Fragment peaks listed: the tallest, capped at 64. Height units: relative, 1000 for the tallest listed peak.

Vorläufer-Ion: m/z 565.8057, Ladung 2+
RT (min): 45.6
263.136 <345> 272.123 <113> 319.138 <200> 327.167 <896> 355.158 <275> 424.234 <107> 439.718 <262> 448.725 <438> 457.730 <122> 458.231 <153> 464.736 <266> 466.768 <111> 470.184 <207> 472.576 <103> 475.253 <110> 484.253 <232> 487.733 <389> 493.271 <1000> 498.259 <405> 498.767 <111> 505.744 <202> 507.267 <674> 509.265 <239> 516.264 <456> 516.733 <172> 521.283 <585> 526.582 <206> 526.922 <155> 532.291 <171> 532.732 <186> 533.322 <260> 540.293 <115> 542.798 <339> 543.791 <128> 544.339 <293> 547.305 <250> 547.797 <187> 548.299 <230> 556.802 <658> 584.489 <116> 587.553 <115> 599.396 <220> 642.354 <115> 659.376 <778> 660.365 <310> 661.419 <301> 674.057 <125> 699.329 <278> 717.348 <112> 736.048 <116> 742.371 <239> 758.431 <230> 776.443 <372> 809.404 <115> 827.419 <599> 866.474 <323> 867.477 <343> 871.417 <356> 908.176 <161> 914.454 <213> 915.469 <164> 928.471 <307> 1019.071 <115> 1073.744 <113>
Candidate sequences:
#1 (-17.03)-QSGVDKTKSVV - very high, 99%
Share of listed intensity explained: 36% | Backbone bonds with an ion: 8 of 10 | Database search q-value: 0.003 | Taxon: Homo sapiens | Observed mass: 1129.597 Da
Assignments:
- int. GVD, 272.12
- a4, 327.17
- b4, 355.16
- b9-H2O^2+, 448.73
- b9^2+, 457.73
- y9^2+, 466.77
- b5, 470.18
- b10-H2O^2+, 498.26
- b10^2+, 507.27
- y5, 533.32
- prec-H2O^2+, 556.80
- y6, 661.42
- b7, 699.33
- y7-H2O, 758.43
- y7, 776.44
- b8-H2O, 809.40
- b8, 827.42
- b9, 914.45

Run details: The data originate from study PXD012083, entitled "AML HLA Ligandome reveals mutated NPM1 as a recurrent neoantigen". The sample was sourced from Homo sapiens. Protease digestion: not performed. Fragmentation method: CID.